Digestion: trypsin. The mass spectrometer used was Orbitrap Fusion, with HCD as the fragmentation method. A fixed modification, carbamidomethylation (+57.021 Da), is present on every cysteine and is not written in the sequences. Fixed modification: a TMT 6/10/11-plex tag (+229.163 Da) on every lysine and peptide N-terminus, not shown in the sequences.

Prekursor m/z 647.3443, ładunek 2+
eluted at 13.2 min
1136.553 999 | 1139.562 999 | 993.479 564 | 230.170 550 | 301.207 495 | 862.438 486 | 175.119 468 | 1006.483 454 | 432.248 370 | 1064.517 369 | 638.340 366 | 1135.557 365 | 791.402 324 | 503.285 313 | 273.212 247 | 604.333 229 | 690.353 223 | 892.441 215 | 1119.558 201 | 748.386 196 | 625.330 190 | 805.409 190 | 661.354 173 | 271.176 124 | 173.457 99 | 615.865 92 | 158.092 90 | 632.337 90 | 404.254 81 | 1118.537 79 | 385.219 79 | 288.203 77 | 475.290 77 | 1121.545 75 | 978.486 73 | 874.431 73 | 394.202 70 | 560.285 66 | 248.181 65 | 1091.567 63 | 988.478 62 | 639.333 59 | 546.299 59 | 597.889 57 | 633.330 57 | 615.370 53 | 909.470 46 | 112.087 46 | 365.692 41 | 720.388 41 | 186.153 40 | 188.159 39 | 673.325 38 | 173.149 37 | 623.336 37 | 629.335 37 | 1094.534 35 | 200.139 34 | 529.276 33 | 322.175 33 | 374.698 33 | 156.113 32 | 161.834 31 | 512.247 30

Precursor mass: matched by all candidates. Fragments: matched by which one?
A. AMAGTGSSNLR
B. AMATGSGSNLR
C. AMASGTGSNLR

B fits best. Totals of matched b and y ions: 14 for A, 18 for B and 14 for C.

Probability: 99%
Interpreted peaks:
112.087  immonium R-NH3
158.092  y1-NH3
175.119  y1
230.170  tag ion
271.176  y2-NH3
273.212  a1
288.203  y2
301.207  b1
385.219  y3-NH3
404.254  a2
432.248  b2
475.290  a3
503.285  b3
529.276  y5-NH3
546.299  y5
604.333  b4
633.330  y6
638.340  p-H2O(2+)
661.354  b5
673.325  y7-NH3
690.353  y7
720.388  a6
748.386  b6
791.402  y8
805.409  b7
862.438  y9
874.431  b8-H2O
892.441  b8
978.486  a9
988.478  b9-H2O
993.479  y10
1006.483  b9
1091.567  a10
1119.558  b10